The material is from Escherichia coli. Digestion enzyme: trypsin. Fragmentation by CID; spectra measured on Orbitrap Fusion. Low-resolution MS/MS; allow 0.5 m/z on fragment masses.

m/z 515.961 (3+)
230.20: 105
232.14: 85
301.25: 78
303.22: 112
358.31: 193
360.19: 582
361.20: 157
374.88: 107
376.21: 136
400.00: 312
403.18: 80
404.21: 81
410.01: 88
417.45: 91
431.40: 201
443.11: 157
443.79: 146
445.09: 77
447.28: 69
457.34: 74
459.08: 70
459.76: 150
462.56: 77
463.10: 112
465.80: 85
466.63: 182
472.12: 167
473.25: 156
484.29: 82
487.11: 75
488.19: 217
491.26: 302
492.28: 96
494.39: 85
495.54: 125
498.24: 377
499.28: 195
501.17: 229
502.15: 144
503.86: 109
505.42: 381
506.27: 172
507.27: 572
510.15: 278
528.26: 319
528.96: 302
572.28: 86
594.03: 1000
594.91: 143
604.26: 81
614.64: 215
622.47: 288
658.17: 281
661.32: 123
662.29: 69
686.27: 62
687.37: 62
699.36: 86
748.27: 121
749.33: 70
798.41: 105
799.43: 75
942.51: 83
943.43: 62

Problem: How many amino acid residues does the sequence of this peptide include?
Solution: 14 residues long.

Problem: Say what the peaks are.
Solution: {"232.14": "y2", "303.22": "y3", "360.19": "y4", "491.26": "y5", "604.26": "y6", "661.32": "y7", "748.27": "y8", "374.88": "y8++", "699.36": "b5", "798.41": "b6", "400.00": "b6++", "942.51": "b8", "472.12": "b8++", "528.26": "b9++", "594.03": "b10++", "622.47": "b11++", "658.17": "b12++", "686.27": "b13++", "510.15": "precursor-H2O+++", "361.20": "y4 iso1", "492.28": "y5 iso1", "662.29": "y7 iso1", "749.33": "y8 iso1", "943.43": "b8 iso1"}

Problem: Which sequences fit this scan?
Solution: [TMT6plex]-GEILGVSGLMGAGR
Confidence: 99%

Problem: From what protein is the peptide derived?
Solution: Ribose import ATP-binding protein RbsA 1 (rbsA1, Q8XAW7), residues 278 to 291.

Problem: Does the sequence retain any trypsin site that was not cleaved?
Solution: No missed sites.

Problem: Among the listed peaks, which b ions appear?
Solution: b5, b6, b8, b9, b10, b11, b12 and b13.